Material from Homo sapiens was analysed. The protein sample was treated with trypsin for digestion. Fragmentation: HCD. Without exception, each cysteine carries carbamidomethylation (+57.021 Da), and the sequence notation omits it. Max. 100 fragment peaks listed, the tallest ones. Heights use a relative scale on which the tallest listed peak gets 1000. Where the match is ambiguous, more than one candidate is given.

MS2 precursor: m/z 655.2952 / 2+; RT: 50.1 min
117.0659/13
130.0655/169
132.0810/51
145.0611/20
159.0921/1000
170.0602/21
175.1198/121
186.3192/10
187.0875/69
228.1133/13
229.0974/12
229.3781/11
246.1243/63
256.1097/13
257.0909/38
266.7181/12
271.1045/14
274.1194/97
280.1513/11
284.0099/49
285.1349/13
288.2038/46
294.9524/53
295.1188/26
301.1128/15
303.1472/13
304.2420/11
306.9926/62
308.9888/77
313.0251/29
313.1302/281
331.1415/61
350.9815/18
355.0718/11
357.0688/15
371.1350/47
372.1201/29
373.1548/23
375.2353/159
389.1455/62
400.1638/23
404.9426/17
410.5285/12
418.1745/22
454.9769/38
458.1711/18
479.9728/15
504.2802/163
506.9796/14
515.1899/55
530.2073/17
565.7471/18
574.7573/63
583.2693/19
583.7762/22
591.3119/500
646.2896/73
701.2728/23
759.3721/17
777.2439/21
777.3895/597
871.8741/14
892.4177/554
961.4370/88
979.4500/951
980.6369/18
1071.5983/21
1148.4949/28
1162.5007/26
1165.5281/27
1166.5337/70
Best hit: GSWSDWSESLR
How sure: 99%
Close rivals: none close
Modifications: none | Error: +1.8 ppm | Intensity explained: 82% | Cleavages seen: 9 of 10 | Protein's organism: Homo sapiens | Observed mass: 1308.576 Da | Residues whose order the peaks leave open: G1-S2
Assigned peaks:
117.0659 a2
145.0611 b2
159.0921 immonium W
175.1198 y1
246.1243 SW-28 internal
256.1097 SW-18 internal
274.1194 SW internal
288.2038 y2
303.1472 a3
313.1302 b3-18
331.1415 b3
371.1350 WSD-18 internal
375.2353 y3
389.1455 WSD internal
400.1638 b4-18
418.1745 b4
504.2802 y4
515.1899 b5-18
574.7573 y9-17^2
583.2693 y9^2
583.7762 y9^2 M+1
591.3119 y5
646.2896 parent-18^2
701.2728 b6-18
759.3721 y6-18
777.3895 y6
892.4177 y7
961.4370 y8-18
979.4500 y8
1148.4949 y9-17
1165.5281 y9